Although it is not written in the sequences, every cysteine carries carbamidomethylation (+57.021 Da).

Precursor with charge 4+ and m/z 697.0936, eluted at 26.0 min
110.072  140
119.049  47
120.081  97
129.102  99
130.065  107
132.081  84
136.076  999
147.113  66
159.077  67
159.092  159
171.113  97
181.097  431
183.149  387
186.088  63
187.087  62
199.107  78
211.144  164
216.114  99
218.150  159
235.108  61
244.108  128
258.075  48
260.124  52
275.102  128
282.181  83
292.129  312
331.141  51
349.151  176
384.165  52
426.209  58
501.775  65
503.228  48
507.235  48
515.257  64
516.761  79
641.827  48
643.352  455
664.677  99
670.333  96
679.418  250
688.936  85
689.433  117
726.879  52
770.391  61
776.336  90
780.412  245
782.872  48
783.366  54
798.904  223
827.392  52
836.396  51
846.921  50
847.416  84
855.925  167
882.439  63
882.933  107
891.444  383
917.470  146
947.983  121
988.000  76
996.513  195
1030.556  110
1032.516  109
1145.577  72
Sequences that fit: {"YQGWSATPIANGSLGHDIHHPRGDAK": "99%"}
Modifications: none; Monoisotopic mass: 2784.3481 Da; Explained intensity: 82%; Bonds covered: 18 of 25; Neutral mass: 2784.345 Da; Residues whose order the peaks leave open: Y1-Q2, W4-T7, P21-D24
Assignments:
136.076: Y immonium
643.352: y6
181.097: internal TP-H2O
183.149: internal PI-CO
891.444: y17²⁺
292.129: b2
780.412: y7
798.904: y15²⁺
996.513: y19²⁺
349.151: b3
855.925: y16²⁺
211.144: internal PI
159.092: W immonium
218.150: y2
917.470: y8
110.072: H immonium
275.102: b2-NH3
244.108: internal GW
947.983: y18²⁺
1030.556: y9
882.933: y17-NH3²⁺
129.102: y1-H2O
664.677: y19³⁺
216.114: internal GW-CO
171.113: internal LG
670.333: y12²⁺
776.336: b7-H2O
847.416: y16-NH3²⁺
282.181: internal PIA
199.107: internal TP
988.000: y19-NH3²⁺
1145.577: y10
159.077: internal SA
147.113: y1
882.439: y17-H2O²⁺
186.088: internal QG
187.087: y4-NH3²⁺
770.391: y14²⁺
426.209: internal PRGD
260.124: internal SAT
726.879: y13²⁺
331.141: b3-H2O
846.921: y16-H2O²⁺
641.827: y11²⁺

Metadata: Peptides were produced with trypsin as the protease. Mass spectrometer Q Exactive, fragmentation HCD.